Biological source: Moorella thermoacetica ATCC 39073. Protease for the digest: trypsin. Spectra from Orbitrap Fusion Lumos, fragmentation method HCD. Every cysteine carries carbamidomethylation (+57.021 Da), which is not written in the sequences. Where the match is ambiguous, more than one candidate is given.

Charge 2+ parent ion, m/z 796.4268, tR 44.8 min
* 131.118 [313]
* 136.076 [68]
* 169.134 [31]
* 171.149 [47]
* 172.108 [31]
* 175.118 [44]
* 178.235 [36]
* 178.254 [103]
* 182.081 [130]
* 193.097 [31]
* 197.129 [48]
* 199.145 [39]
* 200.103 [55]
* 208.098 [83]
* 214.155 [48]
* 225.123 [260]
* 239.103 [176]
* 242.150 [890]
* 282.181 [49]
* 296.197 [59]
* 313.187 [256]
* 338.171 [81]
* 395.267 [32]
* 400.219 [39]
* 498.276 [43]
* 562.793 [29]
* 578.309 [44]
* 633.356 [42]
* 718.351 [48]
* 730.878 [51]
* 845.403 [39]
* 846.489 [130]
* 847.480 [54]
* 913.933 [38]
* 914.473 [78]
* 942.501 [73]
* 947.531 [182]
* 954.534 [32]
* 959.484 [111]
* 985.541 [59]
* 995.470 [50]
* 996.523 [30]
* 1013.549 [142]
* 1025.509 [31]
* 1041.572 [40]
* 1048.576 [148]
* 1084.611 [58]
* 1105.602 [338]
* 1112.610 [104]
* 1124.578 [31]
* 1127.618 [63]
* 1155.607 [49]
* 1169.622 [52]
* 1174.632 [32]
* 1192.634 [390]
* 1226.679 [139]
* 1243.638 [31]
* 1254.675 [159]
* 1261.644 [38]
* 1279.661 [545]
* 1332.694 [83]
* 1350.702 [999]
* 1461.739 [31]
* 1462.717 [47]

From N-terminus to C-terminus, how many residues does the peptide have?
Residue count: 16.

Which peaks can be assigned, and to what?
y1 +Y (182.081), y2 +G (239.103), y3 +V (338.171), y6 +PVV (633.356), y8 +GR (846.489), y9 +T (947.531), y10 +T (1048.576), y11 +G (1105.602), y12 +S (1192.634), y13 +S (1279.661), y14 +A (1350.702), b2 +LQ (242.150), b3 +A (313.187), b4 +S (400.219), b10 (959.484), b12 +PV (1155.607), b12^2 (578.309), b13 +V (1254.675), y12-H2O (1174.632), y13-H2O (1261.644), y14-H2O (1332.694), y15-NH3 (1461.739), y15-H2O^2 (730.878), b2-NH3 (225.123), a2 (214.155), a12 (1127.618), a13 (1226.679), PV-CO internal (169.134), VV-CO internal (171.149), QA-CO internal (172.108), PV internal (197.129), VV internal (199.145), QA internal (200.103), PVV internal (296.197), PVVV internal (395.267), imm Y (136.076)

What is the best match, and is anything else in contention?
LQASSGTTGRPVVVGY
Probability correct: 99%
Not ruled out: nothing close

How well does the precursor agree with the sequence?
That is an error of +1.6 ppm, since the calculated m/z is 796.4256.